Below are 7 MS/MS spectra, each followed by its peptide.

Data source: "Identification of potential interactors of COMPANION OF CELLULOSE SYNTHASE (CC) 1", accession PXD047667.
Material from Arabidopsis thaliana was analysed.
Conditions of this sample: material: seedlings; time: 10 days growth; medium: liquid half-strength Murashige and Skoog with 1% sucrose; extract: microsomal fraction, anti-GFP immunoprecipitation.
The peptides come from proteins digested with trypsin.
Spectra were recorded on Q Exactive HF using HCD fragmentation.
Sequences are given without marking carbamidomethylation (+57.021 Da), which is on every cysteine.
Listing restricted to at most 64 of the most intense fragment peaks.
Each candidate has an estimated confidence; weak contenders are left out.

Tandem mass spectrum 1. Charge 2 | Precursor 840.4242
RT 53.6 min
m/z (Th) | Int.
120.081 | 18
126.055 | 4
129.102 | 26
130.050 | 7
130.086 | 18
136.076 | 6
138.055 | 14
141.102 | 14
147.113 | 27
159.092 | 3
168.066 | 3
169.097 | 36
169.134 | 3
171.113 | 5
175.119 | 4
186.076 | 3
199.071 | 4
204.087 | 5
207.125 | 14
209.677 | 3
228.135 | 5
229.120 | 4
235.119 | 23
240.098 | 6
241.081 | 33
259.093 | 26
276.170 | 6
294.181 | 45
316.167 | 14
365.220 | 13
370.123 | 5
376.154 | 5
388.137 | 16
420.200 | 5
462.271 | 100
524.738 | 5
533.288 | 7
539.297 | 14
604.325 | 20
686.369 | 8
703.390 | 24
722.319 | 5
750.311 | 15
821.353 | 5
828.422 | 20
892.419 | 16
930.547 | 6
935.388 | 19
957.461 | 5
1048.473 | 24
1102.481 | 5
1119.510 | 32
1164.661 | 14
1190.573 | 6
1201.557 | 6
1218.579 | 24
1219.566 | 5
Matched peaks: 147.113: y1, 294.181: y2, 365.220: y3, 462.271: y4, 930.547: y9, 1164.661: y11, 130.050: b1, 259.093: b2, 388.137: b3, 750.311: b6, 821.353: b7, 935.388: b8, 1048.473: b9, 524.738: b9^2+, 1119.510: b10, 1218.579: b11, 129.102: y1-H2O, 130.086: y1-NH3, 276.170: y2-H2O, 241.081: b2-H2O, 370.123: b3-H2O, 1102.481: b10-NH3, 1201.557: b11-NH3, 141.102: int(PA-CO), 169.097: int(PA), 171.113: int(AV), 207.125: int(PH-CO), 228.135: int(NL), 235.119: int(PH), 316.167: int(PAF), 420.200: int(PHAN), 533.288: int(PHANL), 604.325: int(PHANLA), 120.081: imm(F)
What it could be: {"[+42.0106]-SEEQPHANLAVPAFK": 0.99}
Elemental formula: C75H114N20O24
Monoisotopic mass: 1678.8315 Da
Bonds covered: 13 of 14
Neutral mass: 1678.834 Da

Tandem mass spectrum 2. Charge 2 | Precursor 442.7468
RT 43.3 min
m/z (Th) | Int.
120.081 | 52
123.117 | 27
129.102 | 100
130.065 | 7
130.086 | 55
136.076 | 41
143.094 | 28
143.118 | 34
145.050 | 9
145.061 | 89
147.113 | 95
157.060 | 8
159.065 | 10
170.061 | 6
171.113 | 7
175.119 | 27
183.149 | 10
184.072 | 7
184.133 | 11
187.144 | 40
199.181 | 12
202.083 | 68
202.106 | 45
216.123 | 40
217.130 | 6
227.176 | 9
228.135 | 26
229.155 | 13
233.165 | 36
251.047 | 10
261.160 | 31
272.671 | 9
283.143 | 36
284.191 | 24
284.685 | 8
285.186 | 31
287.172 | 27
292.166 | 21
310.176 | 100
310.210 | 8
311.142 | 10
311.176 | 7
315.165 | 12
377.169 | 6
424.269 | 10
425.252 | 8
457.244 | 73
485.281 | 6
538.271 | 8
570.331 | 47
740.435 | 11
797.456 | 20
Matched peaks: 147.113: y1, 310.176: y2, 457.244: y3, 570.331: y4, 740.435: y6, 797.456: y7, 145.061: b2, 202.083: b3, 315.165: b4, 129.102: y1-H2O, 130.086: y1-NH3, 292.166: y2-H2O, 184.072: b3-H2O, 287.172: a4, 143.118: int(GL-CO), 171.113: int(GL), 199.181: int(LI-CO), 227.176: int(LI), 228.135: int(GGL), 233.165: int(IF-CO), 261.160: int(IF), 283.143: int(FY-CO), 311.142: int(FY), 120.081: imm(F), 136.076: imm(Y)
What it could be: {"SGGLIFYK": 0.99}
Elemental formula: C43H65N9O11
Monoisotopic mass: 883.4804 Da
Bonds covered: 7 of 7
Neutral mass: 883.479 Da

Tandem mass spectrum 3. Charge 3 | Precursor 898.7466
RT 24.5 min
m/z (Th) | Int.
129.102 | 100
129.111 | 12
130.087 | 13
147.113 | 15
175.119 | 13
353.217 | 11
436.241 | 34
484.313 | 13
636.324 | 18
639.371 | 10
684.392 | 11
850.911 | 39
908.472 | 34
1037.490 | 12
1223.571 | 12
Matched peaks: 147.113: y1, 436.241: y4, 636.324: y6, 908.472: y9, 1223.571: y12, 484.313: b4, 684.392: b6, 129.102: y1-H2O, 130.087: y1-NH3, 353.217: b3-H2O
What it could be: {"KLEIAEDGQEENDGEEGSKAETSTK": 0.90}
Elemental formula: C108H176N30O50
Monoisotopic mass: 2693.2152 Da
Bonds covered: 7 of 24
Neutral mass: 2693.218 Da

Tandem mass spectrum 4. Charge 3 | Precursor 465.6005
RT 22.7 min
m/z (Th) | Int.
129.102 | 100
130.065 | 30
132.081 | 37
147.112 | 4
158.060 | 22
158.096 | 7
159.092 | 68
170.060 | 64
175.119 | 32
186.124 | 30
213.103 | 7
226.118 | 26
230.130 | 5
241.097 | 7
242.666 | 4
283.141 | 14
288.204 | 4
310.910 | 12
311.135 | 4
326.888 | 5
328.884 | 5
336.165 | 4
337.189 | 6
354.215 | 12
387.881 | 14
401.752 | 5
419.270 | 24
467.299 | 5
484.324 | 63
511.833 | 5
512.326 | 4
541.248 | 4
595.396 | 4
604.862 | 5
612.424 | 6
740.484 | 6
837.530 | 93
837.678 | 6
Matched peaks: 175.119: y1, 288.204: y2, 484.324: y4, 242.666: y4^2+, 612.424: y5, 740.484: y6, 837.530: y7, 419.270: y7^2+, 511.833: y9^2+, 604.862: y11^2+, 467.299: y4-NH3, 595.396: y5-NH3, 541.248: b5-NH3, 230.130: a2, 186.124: int(GK), 226.118: int(PQ), 354.215: int(KPQ), 159.092: imm(W)
What it could be: {"WADGKPQKPVLR": 0.99}
Elemental formula: C64H103N19O16
Monoisotopic mass: 1393.7830 Da
Bonds covered: 8 of 11
Neutral mass: 1393.780 Da

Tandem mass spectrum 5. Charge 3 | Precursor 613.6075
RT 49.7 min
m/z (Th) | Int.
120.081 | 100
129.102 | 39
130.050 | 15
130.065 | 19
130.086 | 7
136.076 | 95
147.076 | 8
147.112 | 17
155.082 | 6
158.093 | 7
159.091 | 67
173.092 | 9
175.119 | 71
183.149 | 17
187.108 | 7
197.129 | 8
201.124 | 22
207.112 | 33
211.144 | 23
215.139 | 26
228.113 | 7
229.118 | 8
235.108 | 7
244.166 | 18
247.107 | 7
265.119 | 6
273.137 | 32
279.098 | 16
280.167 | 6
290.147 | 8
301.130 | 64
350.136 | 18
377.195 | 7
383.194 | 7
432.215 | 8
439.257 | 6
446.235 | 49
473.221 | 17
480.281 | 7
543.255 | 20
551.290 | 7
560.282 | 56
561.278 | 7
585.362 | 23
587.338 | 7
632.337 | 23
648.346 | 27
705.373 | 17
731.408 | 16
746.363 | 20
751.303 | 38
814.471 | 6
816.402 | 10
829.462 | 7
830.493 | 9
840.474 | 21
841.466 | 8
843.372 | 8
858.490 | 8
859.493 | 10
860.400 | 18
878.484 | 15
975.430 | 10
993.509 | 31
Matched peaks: 175.119: y1, 290.147: y2, 446.235: y4, 560.282: y5, 746.363: y6, 860.400: y7, 975.430: y8, 301.130: b2, 473.221: b4, 751.303: b6, 158.093: y1-NH3, 543.255: y5-NH3, 843.372: y7-NH3, 273.137: a2, 155.082: int(TA-H2O), 173.092: int(TA), 201.124: int(DL-CO), 207.112: int(AY-CO), 229.118: int(DL), 235.108: int(AY), 247.107: int(YT-H2O), 265.119: int(YT), 279.098: int(YD), 350.136: int(AYD), 136.076: imm(Y), 159.091: imm(W)
What it could be: {"HYTAYDLDNWNGVDR": 0.99}
Elemental formula: C81H111N23O27
Monoisotopic mass: 1837.8020 Da
Bonds covered: 10 of 14
Neutral mass: 1837.801 Da

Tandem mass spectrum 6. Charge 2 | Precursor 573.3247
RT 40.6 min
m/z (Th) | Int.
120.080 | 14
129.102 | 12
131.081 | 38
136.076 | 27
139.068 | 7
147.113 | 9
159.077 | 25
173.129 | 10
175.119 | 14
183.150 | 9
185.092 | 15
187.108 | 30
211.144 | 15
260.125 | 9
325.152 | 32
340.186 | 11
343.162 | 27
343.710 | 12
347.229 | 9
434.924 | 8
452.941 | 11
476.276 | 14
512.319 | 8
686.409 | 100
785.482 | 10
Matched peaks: 147.113: y1, 347.229: y3, 476.276: y4, 686.409: y6, 343.710: y6^2+, 785.482: y7, 159.077: b2, 260.125: b3, 129.102: y1-H2O, 343.162: b4-H2O, 131.081: a2, 183.150: int(PI-CO), 211.144: int(PI), 340.186: int(PIE)
What it could be: {"SATTVPIESLK": 0.99}
Elemental formula: C50H88N12O18
Monoisotopic mass: 1144.6340 Da
Bonds covered: 7 of 10
Neutral mass: 1144.635 Da

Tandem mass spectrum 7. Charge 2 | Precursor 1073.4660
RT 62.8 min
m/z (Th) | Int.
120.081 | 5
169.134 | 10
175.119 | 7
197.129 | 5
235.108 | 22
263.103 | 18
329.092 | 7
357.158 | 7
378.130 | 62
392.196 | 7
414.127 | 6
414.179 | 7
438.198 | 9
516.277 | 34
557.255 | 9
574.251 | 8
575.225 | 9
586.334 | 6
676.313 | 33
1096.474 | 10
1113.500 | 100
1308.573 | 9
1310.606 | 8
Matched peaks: 516.277: y5, 676.313: y6, 1113.500: y11, 557.255: y11^2+, 263.103: b2, 378.130: b3, 1096.474: y11-NH3, 235.108: a2, 169.134: int(PV-CO), 197.129: int(PV), 357.158: int(CPV), 414.179: int(GCPV), 438.198: int(PGPAD), 120.081: imm(F)
What it could be: {"DFDIEGCPVPGPADCPANSK": 0.90}
Elemental formula: C90H136N24O33S2
Monoisotopic mass: 2144.9143 Da
Bonds covered: 5 of 19
Neutral mass: 2144.917 Da